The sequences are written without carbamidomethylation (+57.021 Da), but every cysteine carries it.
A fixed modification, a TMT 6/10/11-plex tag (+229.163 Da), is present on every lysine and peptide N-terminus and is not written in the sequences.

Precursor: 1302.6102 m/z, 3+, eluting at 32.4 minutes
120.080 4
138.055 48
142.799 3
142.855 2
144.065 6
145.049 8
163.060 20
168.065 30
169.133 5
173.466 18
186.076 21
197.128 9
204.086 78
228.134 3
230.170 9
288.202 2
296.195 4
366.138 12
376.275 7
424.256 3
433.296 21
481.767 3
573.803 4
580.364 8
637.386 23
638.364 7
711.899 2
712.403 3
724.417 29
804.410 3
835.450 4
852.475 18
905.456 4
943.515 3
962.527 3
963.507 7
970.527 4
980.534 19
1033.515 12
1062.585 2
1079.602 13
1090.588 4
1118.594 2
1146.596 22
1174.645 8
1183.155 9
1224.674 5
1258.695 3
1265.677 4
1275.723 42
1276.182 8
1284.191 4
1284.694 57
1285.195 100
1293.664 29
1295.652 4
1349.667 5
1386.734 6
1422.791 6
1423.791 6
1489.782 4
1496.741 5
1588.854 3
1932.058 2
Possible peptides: {"AN(+1540.53)WTQLFPVVQQSGFGK": 0.90}
Theoretical neutral mass: 3904.8281 Da
Error: -4.9 ppm
Intensity explained: 77%
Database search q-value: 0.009
From protein: Copper acquisition factor BIM1-like domain-containing protein (CTHT_0039950, G0S8Q3)
Residues: 91-107
Protein's organism: Chaetomium thermophilum
Order not fixed by the main ion series: A1-L6, P8-V9
Assigned peaks: 376.275 -> y1, 433.296 -> y2, 580.364 -> y3, 637.386 -> y4, 724.417 -> y5, 852.475 -> y6, 980.534 -> y7, 1079.602 -> y8, 1275.723 -> y10, 638.364 -> y10++, 1422.791 -> y11, 711.899 -> y11++, 943.515 -> b6, 1090.588 -> b7, 835.450 -> y6-NH3, 962.527 -> y7-H2O, 963.507 -> y7-NH3, 481.767 -> y7-H2O++, 1062.585 -> y8-NH3, 1258.695 -> y10-NH3, 138.055 -> HexNAc fragment oxonium, 144.065 -> HexNAc fragment oxonium, 168.065 -> HexNAc-2H2O oxonium, 186.076 -> HexNAc-H2O oxonium, 204.086 -> HexNAc oxonium, 366.138 -> HexHexNAc oxonium, 1183.155 -> Y0++, 1284.694 -> Y1++, 169.133 -> int. PV-CO, 197.128 -> int. PV, 228.134 -> int. VQ, 296.195 -> int. PVV, 424.256 -> int. PVVQ, 120.080 -> Imm-F, 230.170 -> cleaved tag, 712.403 -> y11++ isotope, 1285.195 -> Y1++ isotope, 1423.791 -> y11 isotope

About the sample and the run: Organism(s): Thermochaetoides thermophila. Experimental condition: strain: CGMCC 3.17990; material: mycelium; medium: CCM medium; time: 3 days growth; temperature: 30, 50 and 55 °C mixed in one TMT set; fraction: 15. The protein sample was treated with trypsin for digestion. Data were collected with HCD fragmentation on Q Exactive Plus.